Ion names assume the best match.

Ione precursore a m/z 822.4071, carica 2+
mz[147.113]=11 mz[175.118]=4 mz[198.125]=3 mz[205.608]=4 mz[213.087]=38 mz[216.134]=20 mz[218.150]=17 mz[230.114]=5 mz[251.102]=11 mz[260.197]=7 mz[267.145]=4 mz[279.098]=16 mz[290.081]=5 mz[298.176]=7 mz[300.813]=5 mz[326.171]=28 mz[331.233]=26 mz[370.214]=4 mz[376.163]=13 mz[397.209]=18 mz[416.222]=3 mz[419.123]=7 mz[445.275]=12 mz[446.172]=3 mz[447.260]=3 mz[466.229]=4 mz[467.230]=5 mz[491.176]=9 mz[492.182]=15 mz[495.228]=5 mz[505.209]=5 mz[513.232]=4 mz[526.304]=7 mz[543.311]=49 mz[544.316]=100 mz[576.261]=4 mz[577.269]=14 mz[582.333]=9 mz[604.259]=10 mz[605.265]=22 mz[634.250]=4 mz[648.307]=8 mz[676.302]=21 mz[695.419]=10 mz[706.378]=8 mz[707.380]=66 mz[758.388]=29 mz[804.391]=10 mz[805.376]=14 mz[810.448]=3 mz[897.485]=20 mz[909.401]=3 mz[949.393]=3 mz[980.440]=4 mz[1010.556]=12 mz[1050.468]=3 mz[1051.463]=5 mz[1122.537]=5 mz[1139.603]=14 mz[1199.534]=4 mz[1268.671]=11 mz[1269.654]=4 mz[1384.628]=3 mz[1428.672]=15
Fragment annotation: y1+ at 147.113, y2+ at 260.197, y4+ at 445.275, y5+ at 582.333, y6+ at 695.419, y7+ at 810.448, y8+ at 897.485, y9+ at 1010.556, y10+ at 1139.603, y12+ at 1428.672, b2+ at 216.134, b3+ at 376.163, b4+ at 505.209, b5+ at 634.250, b8+ at 949.393, b10+ at 1199.534, b12+ at 1384.628, y7-NH3++ at 397.209, b2-H2O+ at 198.125, int. C[+57.0215]EE at 419.123
Assignment: SKC[+57.0215]EELSDLHGQLK (0.99)
Chemical formula: C68H114N20O25S
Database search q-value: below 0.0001
Protein: Ribosome-binding protein 1 (Rrbp1, F1M853)
Measured neutral mass: 1642.800 Da
Residues whose order the peaks leave open: S1-K2, G11-Q12

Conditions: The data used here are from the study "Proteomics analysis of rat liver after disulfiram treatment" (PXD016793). Species: Rattus norvegicus. Digested with trypsin. Precursors were fragmented using HCD; instrument: Q Exactive.